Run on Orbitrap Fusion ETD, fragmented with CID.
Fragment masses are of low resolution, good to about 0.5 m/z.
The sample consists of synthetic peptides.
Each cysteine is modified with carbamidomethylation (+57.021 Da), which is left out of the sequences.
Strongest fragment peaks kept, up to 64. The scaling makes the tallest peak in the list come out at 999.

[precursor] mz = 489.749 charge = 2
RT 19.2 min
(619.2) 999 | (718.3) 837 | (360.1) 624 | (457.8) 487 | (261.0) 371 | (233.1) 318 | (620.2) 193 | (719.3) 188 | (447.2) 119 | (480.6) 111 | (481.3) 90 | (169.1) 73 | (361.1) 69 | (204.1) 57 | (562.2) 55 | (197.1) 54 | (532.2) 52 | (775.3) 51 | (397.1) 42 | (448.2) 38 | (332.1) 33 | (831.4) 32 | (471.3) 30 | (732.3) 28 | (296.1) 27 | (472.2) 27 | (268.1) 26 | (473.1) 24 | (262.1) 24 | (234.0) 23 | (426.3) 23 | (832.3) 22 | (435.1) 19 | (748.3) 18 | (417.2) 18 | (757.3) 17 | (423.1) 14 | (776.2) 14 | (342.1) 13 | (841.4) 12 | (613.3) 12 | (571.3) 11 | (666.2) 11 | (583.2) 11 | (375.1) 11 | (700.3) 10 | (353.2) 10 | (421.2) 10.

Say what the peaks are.
204.1 [y2 +GK], 447.2 [y5 +SGV], 562.2 [y6 +D], 619.2 [y7 +G], 718.3 [y8 +V], 831.4 [y9 +L], 261.0 [b2 +M[+15.9949]L], 532.2 [b5 +VGD], 775.3 [b8 +SGV], 832.3 [b9 +G], 233.1 [a2], 332.1 [a3], 360.1 [y4 or b3], 480.6 [prec-H2O 2+], 448.2 [y5 iso1], 620.2 [y7 iso1], 719.3 [y8 iso1], 776.2 [b8 iso1]

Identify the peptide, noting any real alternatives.
M[+15.9949]LVGDSGVGK
P(correct): 99%

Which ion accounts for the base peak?
Ion y7 is the peak at m/z 619.2: the last 7 residues (GDSGVGK), charge 1+.

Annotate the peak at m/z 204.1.
The peak at m/z 204.1 is assigned to y2, which represents the last 2 residues (GK), charge 1+.

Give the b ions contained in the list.
b2, b5, b8 and b9.

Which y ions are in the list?
y2, y5, y6, y7, y8 and y9.